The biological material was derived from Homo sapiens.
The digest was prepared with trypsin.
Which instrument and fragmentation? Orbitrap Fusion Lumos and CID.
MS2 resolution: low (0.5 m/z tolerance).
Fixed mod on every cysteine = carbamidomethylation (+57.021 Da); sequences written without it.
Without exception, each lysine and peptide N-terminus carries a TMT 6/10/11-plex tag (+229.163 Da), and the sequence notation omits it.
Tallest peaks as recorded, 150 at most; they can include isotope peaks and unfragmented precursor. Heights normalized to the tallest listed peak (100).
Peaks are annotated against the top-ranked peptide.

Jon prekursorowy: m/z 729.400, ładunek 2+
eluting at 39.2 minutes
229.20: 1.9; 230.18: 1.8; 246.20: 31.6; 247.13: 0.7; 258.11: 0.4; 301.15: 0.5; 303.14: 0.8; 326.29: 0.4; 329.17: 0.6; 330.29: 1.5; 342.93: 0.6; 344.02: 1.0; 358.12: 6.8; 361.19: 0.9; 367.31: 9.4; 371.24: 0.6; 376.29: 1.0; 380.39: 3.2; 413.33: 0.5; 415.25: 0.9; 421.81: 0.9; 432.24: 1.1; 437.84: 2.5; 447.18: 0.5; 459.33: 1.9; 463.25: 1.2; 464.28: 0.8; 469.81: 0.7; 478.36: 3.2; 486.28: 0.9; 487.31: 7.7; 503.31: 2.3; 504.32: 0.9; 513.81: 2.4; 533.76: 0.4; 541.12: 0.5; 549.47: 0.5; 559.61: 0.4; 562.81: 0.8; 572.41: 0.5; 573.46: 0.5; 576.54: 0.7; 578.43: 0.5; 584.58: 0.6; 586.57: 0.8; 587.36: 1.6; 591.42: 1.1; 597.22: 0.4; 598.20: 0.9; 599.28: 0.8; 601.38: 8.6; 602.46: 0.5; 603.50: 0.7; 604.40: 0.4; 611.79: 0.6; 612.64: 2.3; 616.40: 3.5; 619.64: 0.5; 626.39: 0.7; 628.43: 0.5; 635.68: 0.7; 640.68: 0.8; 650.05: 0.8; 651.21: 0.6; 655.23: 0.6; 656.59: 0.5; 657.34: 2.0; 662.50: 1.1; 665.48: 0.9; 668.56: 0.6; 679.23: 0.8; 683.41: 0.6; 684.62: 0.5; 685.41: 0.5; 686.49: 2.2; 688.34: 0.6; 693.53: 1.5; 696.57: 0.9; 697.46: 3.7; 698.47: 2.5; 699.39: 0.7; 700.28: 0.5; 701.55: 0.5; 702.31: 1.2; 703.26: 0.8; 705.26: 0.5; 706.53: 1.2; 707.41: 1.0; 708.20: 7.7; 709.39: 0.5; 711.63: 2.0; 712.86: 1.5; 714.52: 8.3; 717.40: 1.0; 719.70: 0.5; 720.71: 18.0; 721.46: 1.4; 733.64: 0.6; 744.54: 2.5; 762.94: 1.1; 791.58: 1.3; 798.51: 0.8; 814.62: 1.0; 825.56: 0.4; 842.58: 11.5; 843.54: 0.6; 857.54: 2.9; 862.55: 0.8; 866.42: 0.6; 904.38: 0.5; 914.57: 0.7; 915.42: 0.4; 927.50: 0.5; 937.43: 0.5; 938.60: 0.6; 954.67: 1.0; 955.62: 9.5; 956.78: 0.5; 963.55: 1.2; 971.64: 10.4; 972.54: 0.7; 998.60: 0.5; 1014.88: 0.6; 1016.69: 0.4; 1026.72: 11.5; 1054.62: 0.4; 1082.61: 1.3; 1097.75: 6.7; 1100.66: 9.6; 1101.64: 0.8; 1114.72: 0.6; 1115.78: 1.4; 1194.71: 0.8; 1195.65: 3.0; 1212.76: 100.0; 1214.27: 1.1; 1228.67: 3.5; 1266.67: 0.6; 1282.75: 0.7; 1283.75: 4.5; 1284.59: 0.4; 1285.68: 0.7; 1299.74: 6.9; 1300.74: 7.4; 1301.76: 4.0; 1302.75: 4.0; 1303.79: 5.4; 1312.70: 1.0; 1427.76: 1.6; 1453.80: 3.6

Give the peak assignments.
246.20 is y2 +AR, 503.31 is y5 +AAD, 616.40 is y6 +L, 744.54 is y7 +Q, 857.54 is y8 +I, 971.64 is y9 +N, 1100.66 is y10 +E, 487.31 is b2 +QE, 601.38 is b3 +N, 714.52 is b4 +I, 842.58 is b5 +Q, 955.62 is b6 +L, 1026.72 is b7 +A, 1097.75 is b8 +A, 1212.76 is b9 +D, 1283.75 is b10 +A, 697.46 is b4-NH3, 1195.65 is b9-NH3, 686.49 is a4, 720.71 is precursor-H2O++, 504.32 is y5 isotope, 602.46 is b3 isotope, 843.54 is b5 isotope, 956.78 is b6 isotope, 972.54 is y9 isotope, 1101.64 is y10 isotope, 1284.59 is b10 isotope

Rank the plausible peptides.
QENIQLAADAR
Certainty: confident, 99%

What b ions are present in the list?
b2, b3, b4, b5, b6, b7, b8, b9 and b10.

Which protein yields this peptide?
Protein Daple (CCDC88C, Q9P219), residues 296 to 306.

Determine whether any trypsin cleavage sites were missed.
Count: 0.

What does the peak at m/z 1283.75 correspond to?
m/z 1283.75 is due to b10, that is, the first 10 residues (QENIQLAADA), charge 1+.